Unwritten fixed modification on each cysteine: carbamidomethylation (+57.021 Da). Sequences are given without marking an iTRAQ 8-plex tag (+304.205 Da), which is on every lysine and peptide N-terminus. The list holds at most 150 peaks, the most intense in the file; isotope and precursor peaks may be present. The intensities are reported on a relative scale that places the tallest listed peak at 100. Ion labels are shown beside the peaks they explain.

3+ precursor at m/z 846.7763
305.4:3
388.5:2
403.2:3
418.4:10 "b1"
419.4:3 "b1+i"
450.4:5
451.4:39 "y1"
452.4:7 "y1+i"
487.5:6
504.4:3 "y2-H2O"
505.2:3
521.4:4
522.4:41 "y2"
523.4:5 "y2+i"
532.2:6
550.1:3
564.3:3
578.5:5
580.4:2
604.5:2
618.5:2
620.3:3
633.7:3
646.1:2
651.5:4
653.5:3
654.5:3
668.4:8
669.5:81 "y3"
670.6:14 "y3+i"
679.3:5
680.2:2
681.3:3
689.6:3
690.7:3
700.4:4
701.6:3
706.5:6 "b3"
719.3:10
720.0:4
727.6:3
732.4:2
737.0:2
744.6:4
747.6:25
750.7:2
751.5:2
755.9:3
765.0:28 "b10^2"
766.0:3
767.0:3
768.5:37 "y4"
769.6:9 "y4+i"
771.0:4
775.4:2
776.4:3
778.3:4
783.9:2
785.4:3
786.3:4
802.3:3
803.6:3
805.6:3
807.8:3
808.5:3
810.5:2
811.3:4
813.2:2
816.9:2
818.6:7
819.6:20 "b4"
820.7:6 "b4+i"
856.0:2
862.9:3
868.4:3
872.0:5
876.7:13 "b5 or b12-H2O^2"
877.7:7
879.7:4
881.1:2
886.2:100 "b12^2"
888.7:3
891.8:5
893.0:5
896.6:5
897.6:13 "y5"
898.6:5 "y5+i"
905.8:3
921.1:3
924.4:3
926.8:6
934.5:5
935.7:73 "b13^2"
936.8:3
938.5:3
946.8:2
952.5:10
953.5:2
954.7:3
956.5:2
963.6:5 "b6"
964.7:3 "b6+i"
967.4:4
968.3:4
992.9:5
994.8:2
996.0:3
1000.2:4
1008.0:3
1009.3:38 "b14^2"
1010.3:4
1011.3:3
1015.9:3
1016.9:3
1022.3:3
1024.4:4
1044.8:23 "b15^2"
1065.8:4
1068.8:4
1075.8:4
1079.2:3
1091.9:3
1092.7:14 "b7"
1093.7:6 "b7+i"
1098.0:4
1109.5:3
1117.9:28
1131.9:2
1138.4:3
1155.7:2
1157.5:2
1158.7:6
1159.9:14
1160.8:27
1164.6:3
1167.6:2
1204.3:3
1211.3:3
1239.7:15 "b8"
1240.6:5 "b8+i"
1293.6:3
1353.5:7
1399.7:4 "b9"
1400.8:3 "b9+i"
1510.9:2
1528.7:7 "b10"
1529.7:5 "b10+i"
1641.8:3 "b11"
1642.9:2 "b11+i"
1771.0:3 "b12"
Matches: {"LCQLGSEFCELEVFAK": 0.99}
PTMs: only the fixed ones
Chemical formula: C99[13C]14H180N26[15N]2O33S2
Bond coverage: 13 of 15
Protein: Amyloid protein-binding protein 2 (Appbp2, A5HK05)
Location: 53-68
Precursor neutral mass: 2537.307 Da
Order taken from the database: C2-Q3, G5-S6

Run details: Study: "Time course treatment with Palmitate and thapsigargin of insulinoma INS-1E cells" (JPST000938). This sample is of Rattus rattus origin. Sample details: material: INS-1E insulinoma cells; strain: INS-1E. The proteins were cleaved with trypsin. Instrument: LTQ Orbitrap Velos, CID. Low-resolution MS/MS; allow 0.5 m/z on fragment masses.